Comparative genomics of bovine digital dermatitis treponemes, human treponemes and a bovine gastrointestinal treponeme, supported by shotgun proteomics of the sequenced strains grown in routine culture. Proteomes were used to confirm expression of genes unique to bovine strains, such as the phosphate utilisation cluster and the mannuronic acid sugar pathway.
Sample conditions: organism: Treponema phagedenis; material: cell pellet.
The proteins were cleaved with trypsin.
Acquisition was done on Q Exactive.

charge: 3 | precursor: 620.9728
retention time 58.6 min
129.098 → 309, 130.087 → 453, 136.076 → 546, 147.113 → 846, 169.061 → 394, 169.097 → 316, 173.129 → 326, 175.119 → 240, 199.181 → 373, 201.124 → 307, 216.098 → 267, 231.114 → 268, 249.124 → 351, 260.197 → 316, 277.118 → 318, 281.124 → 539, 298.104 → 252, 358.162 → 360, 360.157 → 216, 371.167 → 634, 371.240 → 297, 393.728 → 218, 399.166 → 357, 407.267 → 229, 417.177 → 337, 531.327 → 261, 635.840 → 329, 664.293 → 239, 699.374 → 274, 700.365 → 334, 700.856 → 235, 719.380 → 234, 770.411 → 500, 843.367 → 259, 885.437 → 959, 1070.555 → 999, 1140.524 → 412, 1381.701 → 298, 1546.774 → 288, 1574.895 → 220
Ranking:
1. ANEFETVK[Carbamidomethyl]DAYEFIK (confidence 0.90)
Modified residues: carbamidomethylation on K8
Chemical formula: C85H125N19O28
Calculated monoisotopic mass: 1859.8941 Da
Precursor mass error: +1.3 ppm
Cleavages seen: 10 of 14
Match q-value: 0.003
Ion assignments: 1070.555 y(8) | 885.437 y(7) | 147.113 y(1) | 136.076 Y immonium | 770.411 y(6) | 130.087 y(1)-NH3 | 169.061 b(2)-NH3 | 249.124 internal EF-CO | 700.365 y(11)(2+) | 635.840 y(10)(2+) | 173.129 internal TV-CO | 277.118 internal EF | 260.197 y(2) | 201.124 internal TV | 1381.701 y(11)-H2O | 1546.774 y(12) | 699.374 y(5) | 298.104 b(3)-NH3 | 407.267 y(3)